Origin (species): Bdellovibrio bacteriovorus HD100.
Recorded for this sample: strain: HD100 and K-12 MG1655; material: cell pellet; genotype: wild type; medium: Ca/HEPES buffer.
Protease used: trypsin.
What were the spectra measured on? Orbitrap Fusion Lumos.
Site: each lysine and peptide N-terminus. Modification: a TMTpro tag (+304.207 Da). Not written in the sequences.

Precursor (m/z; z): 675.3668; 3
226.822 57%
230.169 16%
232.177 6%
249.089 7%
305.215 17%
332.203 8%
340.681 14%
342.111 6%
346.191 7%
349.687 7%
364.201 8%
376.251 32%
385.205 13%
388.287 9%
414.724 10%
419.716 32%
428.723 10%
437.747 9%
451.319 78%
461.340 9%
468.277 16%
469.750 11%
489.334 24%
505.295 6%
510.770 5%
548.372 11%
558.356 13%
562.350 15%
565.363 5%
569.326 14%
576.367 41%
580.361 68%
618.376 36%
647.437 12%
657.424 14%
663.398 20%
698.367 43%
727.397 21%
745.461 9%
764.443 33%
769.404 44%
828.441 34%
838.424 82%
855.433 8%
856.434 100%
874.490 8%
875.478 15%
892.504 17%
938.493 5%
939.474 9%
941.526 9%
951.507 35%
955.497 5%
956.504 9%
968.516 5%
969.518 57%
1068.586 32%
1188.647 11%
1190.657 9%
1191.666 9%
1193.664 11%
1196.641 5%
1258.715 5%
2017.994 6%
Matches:
1. YTEASLVQTM(+15.99)EK, 0.99
Error: -0.4 ppm; Protein's organism: Bdellovibrio bacteriovorus; Order not shown by the fragments: none
Annotation:
226.822 57% unassigned
230.169 16% unassigned
232.177 6% unassigned
249.089 7% internal TM(+15.99)
305.215 17% whole tag
332.203 8% y3-CH4SO 2+
340.681 14% unassigned
342.111 6% unassigned
346.191 7% unassigned
349.687 7% unassigned
364.201 8% y3 2+
376.251 32% unassigned
385.205 13% unassigned
388.287 9% unassigned
414.724 10% y4 2+
419.716 32% unassigned
428.723 10% unassigned
437.747 9% unassigned
451.319 78% y1
461.340 9% unassigned
468.277 16% b1
469.750 11% y5-H2O 2+
489.334 24% unassigned
505.295 6% unassigned
510.770 5% unassigned
548.372 11% unassigned
558.356 13% unassigned
562.350 15% y2-H2O
565.363 5% unassigned
569.326 14% b2
576.367 41% unassigned
580.361 68% y2
618.376 36% unassigned
647.437 12% unassigned
657.424 14% unassigned
663.398 20% y3-CH4SO
698.367 43% b3
727.397 21% y3
745.461 9% unassigned
764.443 33% y4-CH4SO
769.404 44% b4
828.441 34% y4
838.424 82% b5-H2O
855.433 8% unassigned
856.434 100% b5
874.490 8% unassigned
875.478 15% unassigned
892.504 17% y5-CH4SO
938.493 5% y5-H2O
939.474 9% y5-NH3
941.526 9% a6
951.507 35% b6-H2O
955.497 5% unassigned
956.504 9% y5
968.516 5% unassigned
969.518 57% b6
1068.586 32% b7
1188.647 11% unassigned
1190.657 9% unassigned
1191.666 9% unassigned
1193.664 11% unassigned
1196.641 5% b8
1258.715 5% unassigned
2017.994 6% unassigned